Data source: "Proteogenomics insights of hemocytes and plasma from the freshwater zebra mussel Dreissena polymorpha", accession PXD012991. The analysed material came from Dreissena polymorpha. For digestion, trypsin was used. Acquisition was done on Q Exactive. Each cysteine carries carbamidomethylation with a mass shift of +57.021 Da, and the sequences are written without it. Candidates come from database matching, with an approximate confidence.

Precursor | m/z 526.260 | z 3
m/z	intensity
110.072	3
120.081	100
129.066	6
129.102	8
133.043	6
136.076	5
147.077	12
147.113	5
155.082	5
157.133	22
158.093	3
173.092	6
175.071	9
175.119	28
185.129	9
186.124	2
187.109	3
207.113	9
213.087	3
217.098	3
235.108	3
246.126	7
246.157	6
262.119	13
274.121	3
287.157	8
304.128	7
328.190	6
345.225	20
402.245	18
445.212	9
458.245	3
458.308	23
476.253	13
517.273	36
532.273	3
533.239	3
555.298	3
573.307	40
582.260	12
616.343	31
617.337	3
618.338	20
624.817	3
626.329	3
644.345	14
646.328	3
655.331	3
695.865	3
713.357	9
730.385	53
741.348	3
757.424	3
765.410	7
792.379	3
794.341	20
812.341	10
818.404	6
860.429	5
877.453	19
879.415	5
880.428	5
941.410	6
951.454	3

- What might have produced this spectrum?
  {"EAQRDPDFCIVAR": "highly likely, 90%"}

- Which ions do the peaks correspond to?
  imm. F (120.081); y_1 (175.119); y_4 (458.308); b_7-H2O (794.341); y_3 (345.225); y_5 (618.338); b_5-H2O (582.260); b_7 (812.341); y_6 (765.410); a_2 (173.092); y_2 (246.157); imm. C(cam) (133.043); b_8-H2O (941.410); y_7 (880.428); y_10(2+) (624.817); y_1-NH3 (158.093)
Looks chimeric with: M(ox)QKEITALAPPTMK, 3+, precursor 525.61. Ions: y_1 (147.113); y_4 (476.253); b_4 (533.239); y_5 (573.307); y_6 (644.345); y_7 (757.424); b_7 (818.404)